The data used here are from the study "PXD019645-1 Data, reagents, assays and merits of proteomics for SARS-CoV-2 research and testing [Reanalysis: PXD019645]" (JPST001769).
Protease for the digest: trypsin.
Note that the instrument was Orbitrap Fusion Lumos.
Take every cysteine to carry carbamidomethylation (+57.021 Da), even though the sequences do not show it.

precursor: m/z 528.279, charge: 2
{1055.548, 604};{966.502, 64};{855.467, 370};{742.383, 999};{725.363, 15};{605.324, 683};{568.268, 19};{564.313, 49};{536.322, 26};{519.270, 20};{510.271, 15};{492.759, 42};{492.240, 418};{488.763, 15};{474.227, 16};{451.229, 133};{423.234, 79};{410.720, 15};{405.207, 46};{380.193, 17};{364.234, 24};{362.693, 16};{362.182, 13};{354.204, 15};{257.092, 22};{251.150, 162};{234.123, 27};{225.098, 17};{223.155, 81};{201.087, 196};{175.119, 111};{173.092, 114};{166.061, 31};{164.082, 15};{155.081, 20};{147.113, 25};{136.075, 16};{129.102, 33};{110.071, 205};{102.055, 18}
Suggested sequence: AELHLSTER [99%]
Modified residues: none
Calculated mass: 1054.5407 Da
Observed mass: 1054.543 Da
Ions assigned:
- imm. E, 102.055
- imm. H, 110.071
- a2, 173.092
- y1, 175.119
- b2, 201.087
- internal LH-CO, 223.155
- internal LH, 251.150
- internal ELH-H2O, 362.182
- y6-H2O++, 362.693
- internal LHL, 364.234
- internal ELH, 380.193
- y3, 405.207
- a4, 423.234
- b4, 451.229
- y4-H2O, 474.227
- y4, 492.240
- y8++, 492.759
- precursor-H2O++, 519.270
- a5, 536.322
- b5, 564.313
- y5, 605.324
- y6-NH3, 725.363
- y6, 742.383
- y7, 855.467
- y8-H2O, 966.502
- precursor, 1055.548